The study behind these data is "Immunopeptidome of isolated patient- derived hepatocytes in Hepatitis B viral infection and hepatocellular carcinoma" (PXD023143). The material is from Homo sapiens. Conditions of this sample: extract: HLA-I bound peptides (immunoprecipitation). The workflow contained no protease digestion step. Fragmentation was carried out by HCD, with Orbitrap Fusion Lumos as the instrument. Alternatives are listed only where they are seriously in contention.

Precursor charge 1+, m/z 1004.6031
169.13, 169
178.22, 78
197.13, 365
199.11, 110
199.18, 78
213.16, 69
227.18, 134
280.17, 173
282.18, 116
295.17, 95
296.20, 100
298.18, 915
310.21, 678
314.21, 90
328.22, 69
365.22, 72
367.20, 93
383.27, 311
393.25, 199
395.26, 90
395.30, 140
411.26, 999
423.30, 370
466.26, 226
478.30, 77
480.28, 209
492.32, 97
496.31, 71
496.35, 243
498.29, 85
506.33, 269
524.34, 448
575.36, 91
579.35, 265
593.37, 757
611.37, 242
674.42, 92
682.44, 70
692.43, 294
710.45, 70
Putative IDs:
- TPVLLSVLY 99%
Mods: none
Share of listed intensity explained: 77%
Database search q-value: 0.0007
Identified fragments:
295.17 y(2)
199.11 b(2)
298.18 b(3)
411.26 b(4)
524.34 b(5)
611.37 b(6)
710.45 b(7)
393.25 b(4)-H2O
506.33 b(5)-H2O
593.37 b(6)-H2O
692.43 b(7)-H2O
383.27 a(4)
496.35 a(5)
169.13 internal-PV-CO
197.13 internal-PV
199.18 internal-LL-CO
213.16 internal-VL
227.18 internal-LL
296.20 internal-LLS-H2O
310.21 internal-PVL
314.21 internal-LLS
423.30 internal-PVLL